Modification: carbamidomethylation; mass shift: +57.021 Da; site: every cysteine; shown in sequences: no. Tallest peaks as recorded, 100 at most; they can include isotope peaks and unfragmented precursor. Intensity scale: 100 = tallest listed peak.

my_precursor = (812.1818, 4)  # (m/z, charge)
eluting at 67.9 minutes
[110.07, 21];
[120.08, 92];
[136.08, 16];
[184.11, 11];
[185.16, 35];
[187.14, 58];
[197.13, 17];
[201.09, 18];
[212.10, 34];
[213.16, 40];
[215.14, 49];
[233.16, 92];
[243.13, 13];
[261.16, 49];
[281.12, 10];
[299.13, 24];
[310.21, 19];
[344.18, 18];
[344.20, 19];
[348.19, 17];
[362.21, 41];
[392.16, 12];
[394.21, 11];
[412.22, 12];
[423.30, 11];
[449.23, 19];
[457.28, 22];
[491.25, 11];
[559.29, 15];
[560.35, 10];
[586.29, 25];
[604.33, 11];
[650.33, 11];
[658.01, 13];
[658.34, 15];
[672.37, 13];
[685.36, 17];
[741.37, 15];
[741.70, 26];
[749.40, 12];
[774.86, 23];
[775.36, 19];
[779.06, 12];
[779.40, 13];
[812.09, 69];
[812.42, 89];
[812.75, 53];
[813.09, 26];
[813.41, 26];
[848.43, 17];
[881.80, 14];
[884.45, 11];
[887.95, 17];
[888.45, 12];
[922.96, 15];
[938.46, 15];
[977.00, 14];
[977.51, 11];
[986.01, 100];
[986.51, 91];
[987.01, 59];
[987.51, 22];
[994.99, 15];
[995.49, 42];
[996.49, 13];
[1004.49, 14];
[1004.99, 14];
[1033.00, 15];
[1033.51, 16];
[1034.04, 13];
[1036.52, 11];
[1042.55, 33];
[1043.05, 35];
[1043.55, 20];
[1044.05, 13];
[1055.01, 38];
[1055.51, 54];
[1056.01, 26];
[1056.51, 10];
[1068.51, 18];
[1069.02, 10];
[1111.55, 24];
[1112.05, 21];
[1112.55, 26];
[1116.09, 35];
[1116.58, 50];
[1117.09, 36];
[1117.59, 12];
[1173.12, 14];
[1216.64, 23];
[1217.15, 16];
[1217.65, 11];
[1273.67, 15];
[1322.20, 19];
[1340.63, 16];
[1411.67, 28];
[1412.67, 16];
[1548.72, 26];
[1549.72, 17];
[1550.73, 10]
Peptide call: FITLEPNSLFLPVLLHADMVFYVHTGSGK
Est. probability: 99%
Alternative assignments: none found
Modifications: none; Molecular formula: C154H233N35O40S; Mass error: -0.4 ppm; Matched intensity: 66%; From protein: Cupin type-1 domain-containing protein (LOC100780895, K7K4G2); Species: Glycine max; Order not fixed by the main ion series: F1-I2, L4-E5, P6-L9, P12-V13, D18-V20, G26-K29
Fragment ions:
348.19	y4
449.23	y5 +T
586.29	y6 +H
685.36	y7 +V
848.43	y8 +Y
995.49	y9 +F
1340.63	y12 +DMV
1411.67	y13 +A
1548.72	y14 +H
774.86	y14++
887.95	y16++ +LL
986.01	y18++ +PV
1042.55	y19++ +L
1116.09	y20++ +F
261.16	b2 +FI
362.21	b3 +T
604.33	b5 +LE
977.00	y18-H2O++
1034.04	y19-NH3++
344.20	b3-H2O
457.28	b4-H2O
884.45	b8-H2O
1322.20	b23-NH3++
233.16	a2
184.11	int PN-CO
185.16	int VL-CO
187.14	int IT-CO
197.13	int PV
212.10	int PN
213.16	int VL
215.14	int IT
243.13	int LE
281.12	int PNS-H2O
299.13	int PNS
310.21	int LPV
344.18	int TLE
412.22	int PNSL
423.30	int LPVL
559.29	int PNSLF
560.35	int PVLLH
672.37	int PNSLFL
110.07	immonium H
120.08	immonium F
136.08	immonium Y
775.36	y14++ M+1
888.45	y16++ M+1
977.51	y18-H2O++ M+1
986.51	y18++ M+1
987.01	y18++ M+2
987.51	y18++ M+3
996.49	y9 M+1
1043.05	y19++ M+1
1043.55	y19++ M+2
1044.05	y19++ M+3
1116.58	y20++ M+1
1117.09	y20++ M+2
1117.59	y20++ M+3
1412.67	y13 M+1
1549.72	y14 M+1
1550.73	y14 M+2

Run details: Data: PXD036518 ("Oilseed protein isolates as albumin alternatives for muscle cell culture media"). Experimental condition: organism: Glycine max; material: soybean protein isolate; extract: alkaline extraction, acid precipitation, soluble at pH 7.2, ultrafiltration 3 kDa. Digestion enzyme: trypsin. Recorded with HCD fragmentation (instrument: Orbitrap Exploris 480).